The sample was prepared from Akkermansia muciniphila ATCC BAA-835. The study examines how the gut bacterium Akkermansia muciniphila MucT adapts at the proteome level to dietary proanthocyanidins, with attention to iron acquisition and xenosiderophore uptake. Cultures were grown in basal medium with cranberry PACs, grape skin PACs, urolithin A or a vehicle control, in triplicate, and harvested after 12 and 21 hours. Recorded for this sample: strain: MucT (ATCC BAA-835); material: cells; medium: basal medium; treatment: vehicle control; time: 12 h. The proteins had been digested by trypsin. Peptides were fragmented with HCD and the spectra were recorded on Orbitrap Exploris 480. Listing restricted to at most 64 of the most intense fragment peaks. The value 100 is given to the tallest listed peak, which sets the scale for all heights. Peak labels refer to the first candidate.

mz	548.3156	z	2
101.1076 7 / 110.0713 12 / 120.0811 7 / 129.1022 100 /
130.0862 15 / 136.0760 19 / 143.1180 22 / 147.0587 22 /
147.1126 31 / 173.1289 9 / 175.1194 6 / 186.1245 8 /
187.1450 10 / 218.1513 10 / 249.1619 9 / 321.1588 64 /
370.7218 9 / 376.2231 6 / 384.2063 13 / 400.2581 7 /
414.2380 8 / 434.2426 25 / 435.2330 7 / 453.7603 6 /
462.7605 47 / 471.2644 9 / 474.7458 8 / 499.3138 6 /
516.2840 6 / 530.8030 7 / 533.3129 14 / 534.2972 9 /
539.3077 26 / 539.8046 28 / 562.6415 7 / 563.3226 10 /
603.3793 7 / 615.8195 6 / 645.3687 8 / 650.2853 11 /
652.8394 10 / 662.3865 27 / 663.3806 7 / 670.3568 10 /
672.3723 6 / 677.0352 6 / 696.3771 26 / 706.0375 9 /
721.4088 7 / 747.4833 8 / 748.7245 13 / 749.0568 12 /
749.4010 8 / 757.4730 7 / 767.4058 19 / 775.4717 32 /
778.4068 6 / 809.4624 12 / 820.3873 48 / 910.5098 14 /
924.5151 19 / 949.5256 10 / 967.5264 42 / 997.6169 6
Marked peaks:
129.1022,y1-H2O
321.1588,y2
967.5264,y8
775.4717,b7
147.1126,y1
539.8046,p-NH3 2+
662.3865,b6
696.3771,y5
539.3077,p-H2O 2+
434.2426,y3
136.0760,Y immonium
130.0862,y1-NH3
533.3129,y4
910.5098,y7
809.4624,y6
949.5256,b8
563.3226,b5
186.1245,b2
645.3687,b6-NH3
747.4833,a7
757.4730,b7-H2O
101.1076,a1
400.2581,b4
516.2840,y4-NH3
376.2231,int LYV
ID: KGTLYVIC(+71.04)K
Confidence: 75%
Observed mass: 1094.617 Da